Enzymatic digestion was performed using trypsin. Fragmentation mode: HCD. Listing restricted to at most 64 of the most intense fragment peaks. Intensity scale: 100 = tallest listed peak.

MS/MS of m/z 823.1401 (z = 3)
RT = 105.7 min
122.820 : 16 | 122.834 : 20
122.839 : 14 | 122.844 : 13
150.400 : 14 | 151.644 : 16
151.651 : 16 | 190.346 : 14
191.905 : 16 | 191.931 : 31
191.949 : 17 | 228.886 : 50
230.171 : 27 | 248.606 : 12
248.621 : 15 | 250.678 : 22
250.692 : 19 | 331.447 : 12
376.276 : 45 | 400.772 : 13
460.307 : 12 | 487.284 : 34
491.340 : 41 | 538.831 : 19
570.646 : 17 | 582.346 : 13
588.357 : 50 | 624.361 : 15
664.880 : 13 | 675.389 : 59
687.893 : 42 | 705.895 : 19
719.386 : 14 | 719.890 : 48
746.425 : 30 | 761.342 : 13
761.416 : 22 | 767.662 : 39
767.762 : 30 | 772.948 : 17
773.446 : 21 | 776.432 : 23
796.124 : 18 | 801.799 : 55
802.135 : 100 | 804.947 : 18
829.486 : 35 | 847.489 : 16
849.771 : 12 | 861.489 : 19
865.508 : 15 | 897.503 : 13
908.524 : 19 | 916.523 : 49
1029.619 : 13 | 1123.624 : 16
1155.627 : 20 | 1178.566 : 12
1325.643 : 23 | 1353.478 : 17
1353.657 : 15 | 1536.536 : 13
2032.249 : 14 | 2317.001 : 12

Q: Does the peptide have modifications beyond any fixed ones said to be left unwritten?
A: Yes, the peptide bears a TMT 6/10/11-plex tag on the N-terminus, a TMT 6/10/11-plex tag on K3, oxidation on M7 and a TMT 6/10/11-plex tag on K16.

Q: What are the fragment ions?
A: 376.276 is y1, 588.357 is y3, 675.389 is y4, 746.425 is y5, 916.523 is y7, 1029.619 is y8, 400.772 is b3++, 538.831 is b5++, 582.346 is b6++, 719.890 is b8++, 776.432 is b9++, 804.947 is b10++, 861.489 is b11++, 801.799 is parent-CH4SO+++, 230.171 is whole tag, 802.135 is parent-CH4SO+++ M+1

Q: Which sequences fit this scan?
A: [TMT6plex]-VNK[TMT6plex]FESM[Oxidation]QIGLASPDK[TMT6plex]
Reliability: fairly high
Close rivals: nothing close

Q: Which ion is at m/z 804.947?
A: m/z 804.947 = b10++; the first 10 residues (VNKFESMQIG), charge 2+.

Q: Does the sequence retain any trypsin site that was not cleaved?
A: 1, after K3.

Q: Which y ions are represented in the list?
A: y1, y3, y4, y5, y7 and y8.

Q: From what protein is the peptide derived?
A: DNA-directed RNA polymerase subunit beta' (rpoC, A0A508ZAW6), residues 4 to 19.